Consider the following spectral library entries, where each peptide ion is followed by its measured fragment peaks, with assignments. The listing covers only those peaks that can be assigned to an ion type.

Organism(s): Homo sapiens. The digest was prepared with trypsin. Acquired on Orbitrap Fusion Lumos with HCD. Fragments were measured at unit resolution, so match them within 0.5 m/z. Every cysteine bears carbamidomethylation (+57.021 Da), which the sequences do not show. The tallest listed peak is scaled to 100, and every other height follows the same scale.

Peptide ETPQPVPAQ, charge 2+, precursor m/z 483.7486
129.1 -> I=8 = y1-H2O
130.1 -> I=26 = y1-NH3
147.0 -> I=64 = y1
201.2 -> I=7 = y2-NH3
203.1 -> I=7 = a2
213.1 -> I=7 = b2-H2O
218.1 -> I=35 = y2
231.2 -> I=7 = b2
298.2 -> I=5 = y3-NH3
310.2 -> I=4 = b3-H2O
315.2 -> I=100 = y3
438.2 -> I=9 = b4-H2O
456.4 -> I=8 = b4
511.3 -> I=7 = y5
Reliability: almost certain, 99%

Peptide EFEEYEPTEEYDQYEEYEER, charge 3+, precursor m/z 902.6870
175.2 -> I=31 = y1
249.1 -> I=22 = a2
277.2 -> I=18 = b2
304.2 -> I=38 = y2
388.2 -> I=36 = b3-H2O
406.1 -> I=24 = b3
433.2 -> I=32 = y3
517.2 -> I=25 = b4-H2O
535.3 -> I=15 = b4
596.4 -> I=46 = y4
597.3 -> I=22 = y4 13C
680.3 -> I=17 = b5-H2O
698.2 -> I=17 = b5
725.3 -> I=56 = y5
726.3 -> I=26 = y5 13C
827.4 -> I=22 = b6
836.4 -> I=16 = y6-H2O or b13-H2O++
854.4 -> I=100 = y6
855.4 -> I=55 = y6 13C
940.7 -> I=18 = y14++
1017.5 -> I=75 = y7
1128.5 -> I=38 = b17-H2O++ or y8-NH3
1137.6 -> I=13 = b17++
1145.6 -> I=37 = y8
1260.6 -> I=49 = y9
1423.6 -> I=26 = y10
1424.7 -> I=24 = y10 13C
1552.6 -> I=14 = y11
1553.7 -> I=14 = y11 13C
Reliability: almost certain, 99%

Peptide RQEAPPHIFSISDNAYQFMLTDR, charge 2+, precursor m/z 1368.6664
175.2 -> I=55 = y1
285.3 -> I=4 = b2
386.3 -> I=5 = a3
397.3 -> I=5 = b3-NH3
414.3 -> I=25 = b3
415.2 -> I=3 = b3 13C
457.3 -> I=7 = a4
468.3 -> I=4 = b4-NH3
485.3 -> I=26 = b4
504.4 -> I=4 = y4
635.4 -> I=4 = y5
782.5 -> I=4 = y6
816.5 -> I=6 = b7
901.7 -> I=5 = a8
929.6 -> I=7 = b8
930.6 -> I=3 = b8 13C
1076.8 -> I=5 = b9
1126.9 -> I=18 = y19++
1144.7 -> I=4 = y9
1241.7 -> I=5 = y10-NH3
1258.7 -> I=69 = y10
1276.8 -> I=4 = b11
1277.8 -> I=4 = b11 13C
1290.7 -> I=5 = y22++
1360.1 -> I=100 = precursor-H2O++
1461.7 -> I=11 = b13-NH3
1462.8 -> I=5 = b13-NH3 13C
1478.8 -> I=64 = b13
1479.8 -> I=45 = b13 13C
1660.8 -> I=5 = y14
1807.9 -> I=5 = y15
1808.9 -> I=7 = b16-H2O
Reliability: almost certain, 99%

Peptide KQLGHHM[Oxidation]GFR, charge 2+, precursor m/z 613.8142
175.1 -> I=34 = y1
240.2 -> I=45 = b2-NH3
257.1 -> I=21 = b2
370.1 -> I=21 = b3
379.1 -> I=26 = y3
486.1 -> I=26 = y8++
564.4 -> I=52 = b5
604.9 -> I=100 = precursor-H2O++
701.6 -> I=31 = b6
800.3 -> I=20 = y6
857.4 -> I=34 = y7
970.5 -> I=63 = y8
971.5 -> I=23 = y8 13C
1098.6 -> I=26 = y9
Reliability: almost certain, 99%

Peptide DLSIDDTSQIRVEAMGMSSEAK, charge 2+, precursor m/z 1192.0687
200.1 -> I=17 = y2-H2O
201.1 -> I=65 = a2
218.2 -> I=100 = y2
229.1 -> I=43 = b2
298.1 -> I=29 = b3-H2O
316.1 -> I=37 = b3
329.2 -> I=43 = y3-H2O
347.3 -> I=24 = y3
411.3 -> I=22 = b4-H2O
521.3 -> I=45 = y5
522.2 -> I=17 = y5 13C
544.2 -> I=15 = b5
709.4 -> I=55 = y7
710.3 -> I=18 = y7 13C
840.5 -> I=37 = y8
854.2 -> I=18 = y16-H2O++
863.1 -> I=62 = y16++
911.5 -> I=18 = y9
920.7 -> I=60 = y17++
1022.5 -> I=14 = y10-H2O
1040.4 -> I=15 = y10
1078.4 -> I=63 = y20++
1134.9 -> I=64 = y21++
1244.7 -> I=17 = b11
1295.6 -> I=28 = y12
1296.7 -> I=21 = y12 13C
1315.8 -> I=14 = a12
1343.9 -> I=14 = b12
1408.8 -> I=27 = y13
1409.8 -> I=14 = y13 13C
1472.8 -> I=39 = b13
1473.8 -> I=34 = b13 13C
1536.7 -> I=24 = y14
1543.8 -> I=32 = b14
1544.8 -> I=27 = b14 13C
1623.7 -> I=12 = y15
1675.0 -> I=30 = b15
1675.9 -> I=23 = b15 13C
1954.8 -> I=12 = y18
1956.0 -> I=15 = y18 13C
Reliability: highly likely, 90%